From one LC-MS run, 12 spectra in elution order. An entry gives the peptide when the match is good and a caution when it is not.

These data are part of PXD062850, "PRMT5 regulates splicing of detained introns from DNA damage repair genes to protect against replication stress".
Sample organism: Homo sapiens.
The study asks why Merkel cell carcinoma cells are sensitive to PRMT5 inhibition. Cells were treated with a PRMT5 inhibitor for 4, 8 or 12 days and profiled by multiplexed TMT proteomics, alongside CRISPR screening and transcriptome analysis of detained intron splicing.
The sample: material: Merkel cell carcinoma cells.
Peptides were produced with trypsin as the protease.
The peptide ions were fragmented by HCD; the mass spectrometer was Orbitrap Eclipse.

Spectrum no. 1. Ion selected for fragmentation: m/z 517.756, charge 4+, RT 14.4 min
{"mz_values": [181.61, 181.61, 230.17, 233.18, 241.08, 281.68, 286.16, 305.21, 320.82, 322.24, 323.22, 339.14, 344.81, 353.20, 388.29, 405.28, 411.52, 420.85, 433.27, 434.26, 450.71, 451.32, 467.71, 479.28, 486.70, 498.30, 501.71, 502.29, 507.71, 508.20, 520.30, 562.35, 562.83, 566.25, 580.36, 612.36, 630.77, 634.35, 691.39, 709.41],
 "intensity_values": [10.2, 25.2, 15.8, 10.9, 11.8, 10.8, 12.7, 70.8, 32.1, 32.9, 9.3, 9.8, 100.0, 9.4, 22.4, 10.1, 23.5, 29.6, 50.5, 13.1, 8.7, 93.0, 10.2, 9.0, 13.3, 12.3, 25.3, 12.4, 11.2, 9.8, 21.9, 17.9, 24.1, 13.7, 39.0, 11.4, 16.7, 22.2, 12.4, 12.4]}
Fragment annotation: {"281.68": "y2-H2O^2+", "305.21": "intact tag", "405.28": "a1", "433.27": "b1", "451.32": "y1", "502.29": "b2-H2O", "520.30": "b2", "562.35": "y2-H2O", "580.36": "y2", "634.35": "b3", "691.39": "y3-H2O", "709.41": "y3"}
Matches:
  [+304.2071]-QSNASSDVEVEEK[+304.2071] plus a calcium ion in place of two protons (+37.947 Da), site not determined | probable, 90%

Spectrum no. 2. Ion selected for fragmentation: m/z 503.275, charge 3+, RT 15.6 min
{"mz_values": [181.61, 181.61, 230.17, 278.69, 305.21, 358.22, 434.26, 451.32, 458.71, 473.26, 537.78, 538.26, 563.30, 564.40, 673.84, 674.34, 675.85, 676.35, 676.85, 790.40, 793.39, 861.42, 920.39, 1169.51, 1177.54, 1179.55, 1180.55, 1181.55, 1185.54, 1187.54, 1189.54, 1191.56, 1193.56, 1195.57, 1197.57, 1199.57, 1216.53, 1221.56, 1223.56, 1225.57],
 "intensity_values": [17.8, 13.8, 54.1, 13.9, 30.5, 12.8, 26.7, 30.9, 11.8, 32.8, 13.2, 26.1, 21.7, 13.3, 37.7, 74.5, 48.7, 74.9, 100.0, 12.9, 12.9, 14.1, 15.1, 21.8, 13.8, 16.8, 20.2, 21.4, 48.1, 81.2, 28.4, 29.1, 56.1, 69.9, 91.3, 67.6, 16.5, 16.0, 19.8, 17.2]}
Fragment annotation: {"305.21": "intact tag", "358.22": "y3^2+", "434.26": "b1", "451.32": "y1", "473.26": "y5^2+", "537.78": "y6^2+", "563.30": "b2", "564.40": "y2", "793.39": "b4"}
Matches:
  [+304.2071]-EETEELK[+304.2071] plus a sodium ion in place of a proton (+21.982 Da), site not determined | possible, 40%

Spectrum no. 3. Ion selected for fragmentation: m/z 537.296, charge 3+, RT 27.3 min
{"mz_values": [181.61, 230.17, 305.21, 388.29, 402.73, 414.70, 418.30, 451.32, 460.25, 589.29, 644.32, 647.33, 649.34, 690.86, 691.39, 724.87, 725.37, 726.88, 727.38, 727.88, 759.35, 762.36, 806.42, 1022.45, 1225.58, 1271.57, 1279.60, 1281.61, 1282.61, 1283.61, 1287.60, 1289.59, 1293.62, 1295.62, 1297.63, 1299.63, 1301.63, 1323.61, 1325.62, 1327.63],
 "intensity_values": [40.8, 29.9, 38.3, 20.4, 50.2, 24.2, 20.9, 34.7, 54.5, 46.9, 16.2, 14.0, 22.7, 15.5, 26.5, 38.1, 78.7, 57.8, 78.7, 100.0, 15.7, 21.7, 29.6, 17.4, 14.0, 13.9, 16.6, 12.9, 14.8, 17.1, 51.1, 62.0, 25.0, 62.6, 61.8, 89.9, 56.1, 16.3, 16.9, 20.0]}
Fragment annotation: none
Matches: no confident match

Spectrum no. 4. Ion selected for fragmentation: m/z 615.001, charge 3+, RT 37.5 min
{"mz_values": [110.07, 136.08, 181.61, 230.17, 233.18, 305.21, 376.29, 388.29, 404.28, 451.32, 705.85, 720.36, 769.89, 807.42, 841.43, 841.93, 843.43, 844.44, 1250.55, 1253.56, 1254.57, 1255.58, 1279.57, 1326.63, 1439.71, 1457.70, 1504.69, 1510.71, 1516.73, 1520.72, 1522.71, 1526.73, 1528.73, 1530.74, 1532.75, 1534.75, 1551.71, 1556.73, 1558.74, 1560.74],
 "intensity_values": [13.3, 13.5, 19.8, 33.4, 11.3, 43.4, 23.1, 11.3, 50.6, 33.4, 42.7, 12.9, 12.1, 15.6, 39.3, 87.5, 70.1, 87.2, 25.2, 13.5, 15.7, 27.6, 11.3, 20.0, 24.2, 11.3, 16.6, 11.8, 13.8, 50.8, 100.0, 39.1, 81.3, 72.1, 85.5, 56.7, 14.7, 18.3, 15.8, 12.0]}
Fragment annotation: none
Matches: no peptide assigned

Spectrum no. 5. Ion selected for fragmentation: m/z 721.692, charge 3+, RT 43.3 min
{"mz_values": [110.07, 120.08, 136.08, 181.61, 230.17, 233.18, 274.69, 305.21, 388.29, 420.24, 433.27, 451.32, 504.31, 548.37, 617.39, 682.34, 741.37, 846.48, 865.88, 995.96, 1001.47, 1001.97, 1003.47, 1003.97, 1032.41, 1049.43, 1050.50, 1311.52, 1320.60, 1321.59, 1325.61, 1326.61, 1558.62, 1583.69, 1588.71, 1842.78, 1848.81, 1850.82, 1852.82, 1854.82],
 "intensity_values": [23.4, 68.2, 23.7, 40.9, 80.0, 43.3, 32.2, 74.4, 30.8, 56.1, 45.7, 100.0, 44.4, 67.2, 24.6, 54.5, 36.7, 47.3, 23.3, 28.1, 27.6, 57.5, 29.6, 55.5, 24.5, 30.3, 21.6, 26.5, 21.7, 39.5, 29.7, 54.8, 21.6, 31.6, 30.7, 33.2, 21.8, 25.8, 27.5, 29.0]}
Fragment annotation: none
Matches: unknown

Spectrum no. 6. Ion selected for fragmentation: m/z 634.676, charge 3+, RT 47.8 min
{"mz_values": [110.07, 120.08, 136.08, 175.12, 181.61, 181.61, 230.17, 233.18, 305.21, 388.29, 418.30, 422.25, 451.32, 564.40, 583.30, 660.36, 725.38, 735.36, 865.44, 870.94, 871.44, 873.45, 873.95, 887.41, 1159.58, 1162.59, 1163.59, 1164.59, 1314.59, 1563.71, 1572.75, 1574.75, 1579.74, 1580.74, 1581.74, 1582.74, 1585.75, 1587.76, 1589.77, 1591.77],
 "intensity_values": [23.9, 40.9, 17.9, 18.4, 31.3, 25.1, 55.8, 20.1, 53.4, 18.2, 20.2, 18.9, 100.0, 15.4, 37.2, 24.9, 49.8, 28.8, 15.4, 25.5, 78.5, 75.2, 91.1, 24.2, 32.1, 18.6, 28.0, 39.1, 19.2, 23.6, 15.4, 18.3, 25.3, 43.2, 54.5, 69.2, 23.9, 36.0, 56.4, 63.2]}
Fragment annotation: none
Matches: no reliable match

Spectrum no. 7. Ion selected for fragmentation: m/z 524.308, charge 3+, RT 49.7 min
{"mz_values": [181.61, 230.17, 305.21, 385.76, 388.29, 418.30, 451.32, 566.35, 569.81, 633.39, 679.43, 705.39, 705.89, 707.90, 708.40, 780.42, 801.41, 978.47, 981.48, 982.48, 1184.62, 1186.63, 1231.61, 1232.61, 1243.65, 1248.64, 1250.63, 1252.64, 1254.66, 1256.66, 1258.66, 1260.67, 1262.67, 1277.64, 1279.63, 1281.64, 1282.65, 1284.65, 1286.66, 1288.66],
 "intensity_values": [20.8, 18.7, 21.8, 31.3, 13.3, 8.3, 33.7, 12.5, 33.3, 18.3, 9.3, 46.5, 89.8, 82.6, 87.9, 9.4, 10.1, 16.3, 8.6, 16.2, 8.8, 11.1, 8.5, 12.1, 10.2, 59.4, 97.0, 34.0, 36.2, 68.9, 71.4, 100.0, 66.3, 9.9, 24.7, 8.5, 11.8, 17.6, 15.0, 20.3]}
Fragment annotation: none
Matches: no reliable match

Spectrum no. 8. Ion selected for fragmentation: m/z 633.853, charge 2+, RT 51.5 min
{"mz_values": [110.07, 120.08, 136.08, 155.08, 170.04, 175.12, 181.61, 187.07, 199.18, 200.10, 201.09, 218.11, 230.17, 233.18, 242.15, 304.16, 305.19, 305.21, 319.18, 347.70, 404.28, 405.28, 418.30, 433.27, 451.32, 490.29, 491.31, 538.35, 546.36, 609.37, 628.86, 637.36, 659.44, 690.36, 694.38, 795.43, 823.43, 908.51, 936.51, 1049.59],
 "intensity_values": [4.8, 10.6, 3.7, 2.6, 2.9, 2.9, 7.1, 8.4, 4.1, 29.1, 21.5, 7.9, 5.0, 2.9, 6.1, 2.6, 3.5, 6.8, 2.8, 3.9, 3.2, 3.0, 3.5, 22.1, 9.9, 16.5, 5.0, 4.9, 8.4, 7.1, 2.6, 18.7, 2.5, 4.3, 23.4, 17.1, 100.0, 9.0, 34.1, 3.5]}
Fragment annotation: {"120.08": "immonium F", "187.07": "internal-GE", "200.10": "y2-H2O", "201.09": "y2-NH3", "218.11": "y2", "242.15": "internal-LQ", "305.21": "intact tag", "405.28": "a1", "433.27": "b1", "490.29": "b2", "609.37": "a3", "637.36": "b3", "694.38": "b4", "795.43": "a5", "823.43": "b5", "908.51": "a6", "936.51": "b6", "1049.59": "b7"}
Matches:
  [+304.2071]-QGFGELLQA | confident, 99%
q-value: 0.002

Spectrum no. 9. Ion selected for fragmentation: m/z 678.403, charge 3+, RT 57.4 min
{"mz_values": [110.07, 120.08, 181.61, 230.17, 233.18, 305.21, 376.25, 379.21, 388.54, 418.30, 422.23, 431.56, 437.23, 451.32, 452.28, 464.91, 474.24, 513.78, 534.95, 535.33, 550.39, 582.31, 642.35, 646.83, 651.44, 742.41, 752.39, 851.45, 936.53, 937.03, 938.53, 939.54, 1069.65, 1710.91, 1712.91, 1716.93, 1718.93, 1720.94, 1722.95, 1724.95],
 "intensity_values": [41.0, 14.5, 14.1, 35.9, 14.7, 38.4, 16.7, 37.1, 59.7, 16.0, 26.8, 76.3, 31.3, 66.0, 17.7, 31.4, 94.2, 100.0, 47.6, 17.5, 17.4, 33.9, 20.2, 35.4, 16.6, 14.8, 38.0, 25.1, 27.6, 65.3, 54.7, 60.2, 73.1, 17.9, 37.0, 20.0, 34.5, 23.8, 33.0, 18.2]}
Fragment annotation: none
Matches: not identified

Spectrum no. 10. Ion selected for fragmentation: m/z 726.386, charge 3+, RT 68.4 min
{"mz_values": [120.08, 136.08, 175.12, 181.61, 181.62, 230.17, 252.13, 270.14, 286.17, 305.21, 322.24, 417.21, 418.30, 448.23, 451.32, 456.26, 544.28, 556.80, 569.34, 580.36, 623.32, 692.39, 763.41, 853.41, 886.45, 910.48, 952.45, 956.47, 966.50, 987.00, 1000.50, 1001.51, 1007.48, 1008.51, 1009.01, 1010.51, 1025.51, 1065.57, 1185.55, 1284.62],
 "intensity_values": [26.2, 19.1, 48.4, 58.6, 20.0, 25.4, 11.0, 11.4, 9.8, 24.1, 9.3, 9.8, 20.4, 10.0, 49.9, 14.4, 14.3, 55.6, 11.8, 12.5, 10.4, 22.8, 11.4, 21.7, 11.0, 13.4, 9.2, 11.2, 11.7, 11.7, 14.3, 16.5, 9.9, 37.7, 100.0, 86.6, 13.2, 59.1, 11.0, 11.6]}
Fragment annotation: {"120.08": "immonium F", "175.12": "y1", "305.21": "intact tag", "692.39": "b4", "853.41": "y8", "886.45": "y17^2+", "966.50": "y9", "1065.57": "y10", "1185.55": "y11-NH3", "1284.62": "y12-NH3"}
Matches:
  [+304.2071]-TTANLAVDVIASSFGQTR, carrying a sodium ion in place of a proton (+21.982 Da) at an undetermined site | possible, 40%

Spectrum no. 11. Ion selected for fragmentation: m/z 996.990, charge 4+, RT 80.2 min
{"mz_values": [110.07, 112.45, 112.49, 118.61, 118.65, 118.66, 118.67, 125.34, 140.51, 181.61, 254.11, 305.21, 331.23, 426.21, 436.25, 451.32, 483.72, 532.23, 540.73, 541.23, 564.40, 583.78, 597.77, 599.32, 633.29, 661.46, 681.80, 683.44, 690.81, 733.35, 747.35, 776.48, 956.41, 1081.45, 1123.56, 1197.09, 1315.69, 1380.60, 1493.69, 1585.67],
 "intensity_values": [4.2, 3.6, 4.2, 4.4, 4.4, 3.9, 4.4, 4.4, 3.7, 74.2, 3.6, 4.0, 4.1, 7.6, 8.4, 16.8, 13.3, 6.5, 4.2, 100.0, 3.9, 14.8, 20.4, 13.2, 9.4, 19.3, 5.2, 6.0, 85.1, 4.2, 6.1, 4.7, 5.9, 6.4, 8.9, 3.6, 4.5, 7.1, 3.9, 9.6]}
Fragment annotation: {"110.07": "immonium H", "305.21": "intact tag", "331.23": "y3^2+", "426.21": "b4^2+", "436.25": "b1", "451.32": "y1", "483.72": "b5^2+", "532.23": "b6-H2O^2+", "541.23": "b6^2+", "564.40": "y2", "597.77": "b7^2+", "599.32": "b2", "633.29": "b8^2+", "661.46": "y3", "681.80": "b9-H2O^2+", "690.81": "b9^2+", "747.35": "b10^2+", "1081.45": "b6", "1123.56": "y19^2+", "1197.09": "y20^2+", "1315.69": "y9", "1380.60": "b9", "1493.69": "b10"}
Matches:
  [+304.2071]-MYHDDDLADLVFPSSATADTSIFAGQNDPLK[+304.2071] with a sodium ion in place of a proton (+21.982 Da); the site is not settled | probable, 90%

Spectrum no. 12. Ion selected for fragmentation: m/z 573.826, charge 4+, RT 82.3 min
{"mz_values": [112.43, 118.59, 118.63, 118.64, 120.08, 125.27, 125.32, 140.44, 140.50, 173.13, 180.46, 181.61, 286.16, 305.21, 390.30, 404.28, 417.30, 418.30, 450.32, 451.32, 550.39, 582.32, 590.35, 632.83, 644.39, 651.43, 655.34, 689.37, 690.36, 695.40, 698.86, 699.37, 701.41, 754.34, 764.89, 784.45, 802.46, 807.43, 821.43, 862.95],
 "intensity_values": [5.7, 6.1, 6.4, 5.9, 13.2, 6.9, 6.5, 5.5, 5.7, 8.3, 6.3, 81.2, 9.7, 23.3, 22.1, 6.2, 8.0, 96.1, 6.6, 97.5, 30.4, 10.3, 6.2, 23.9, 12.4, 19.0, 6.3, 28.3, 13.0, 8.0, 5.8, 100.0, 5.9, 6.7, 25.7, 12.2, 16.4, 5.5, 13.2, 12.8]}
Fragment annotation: {"305.21": "intact tag", "390.30": "a1", "418.30": "b1", "451.32": "y1", "550.39": "y2", "632.83": "y8^2+", "644.39": "b3", "651.43": "y3", "689.37": "y9^2+", "701.41": "b4", "784.45": "b5-H2O", "802.46": "b5"}
Matches:
  [+304.2071]-IPEGTILTMDMLTVK[+304.2071] + a sodium ion in place of a proton (+21.982 Da) (site open) | probable, 90%